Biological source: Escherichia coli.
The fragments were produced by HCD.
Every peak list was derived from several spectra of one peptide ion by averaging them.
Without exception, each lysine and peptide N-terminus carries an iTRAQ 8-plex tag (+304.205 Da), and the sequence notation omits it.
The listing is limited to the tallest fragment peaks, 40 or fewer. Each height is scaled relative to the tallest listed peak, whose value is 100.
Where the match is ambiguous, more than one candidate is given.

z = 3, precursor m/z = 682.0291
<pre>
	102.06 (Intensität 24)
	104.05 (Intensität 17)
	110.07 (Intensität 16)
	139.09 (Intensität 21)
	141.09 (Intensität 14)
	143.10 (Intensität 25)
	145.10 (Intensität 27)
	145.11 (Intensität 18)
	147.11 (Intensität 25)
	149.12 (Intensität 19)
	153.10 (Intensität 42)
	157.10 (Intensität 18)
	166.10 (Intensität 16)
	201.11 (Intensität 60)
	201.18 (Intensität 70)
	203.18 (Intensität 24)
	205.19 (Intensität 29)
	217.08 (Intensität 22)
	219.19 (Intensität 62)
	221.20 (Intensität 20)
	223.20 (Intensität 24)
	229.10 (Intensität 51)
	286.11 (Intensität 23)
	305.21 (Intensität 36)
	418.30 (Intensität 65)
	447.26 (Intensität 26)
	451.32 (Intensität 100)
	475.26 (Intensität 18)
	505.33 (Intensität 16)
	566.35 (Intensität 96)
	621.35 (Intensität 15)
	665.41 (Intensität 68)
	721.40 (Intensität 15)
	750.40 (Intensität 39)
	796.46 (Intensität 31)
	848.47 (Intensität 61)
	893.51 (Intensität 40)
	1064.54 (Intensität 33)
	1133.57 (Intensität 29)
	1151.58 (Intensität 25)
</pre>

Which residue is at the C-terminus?
K, that is, lysine.

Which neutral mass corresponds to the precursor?
2043.065 Da, obtained as 3 × (m/z − 1.00728).

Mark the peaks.
- 451.32: y1
- 566.35: y2
- 665.41: y3
- 796.46: y4
- 893.51: y5
- 447.26: y5(2+)
- 418.30: b1
- 505.33: b2
- 848.47: b5
- 1064.54: b7
- 1151.58: b8
- 1133.57: b8-18
- 201.11: PM-28 internal
- 217.08: TD internal
- 229.10: PM internal
- 102.06: immonium E
- 104.05: immonium M
- 305.21: intact tag

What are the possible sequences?
LSDEVTDSPMVDK
ID confidence: firm, 99%
Other possibilities: none in contention

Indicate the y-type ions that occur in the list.
y1, y2, y3, y4 and y5.

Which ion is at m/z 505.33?
Peak at m/z 505.33, assigned b2: the first 2 residues (LS), charge 1+.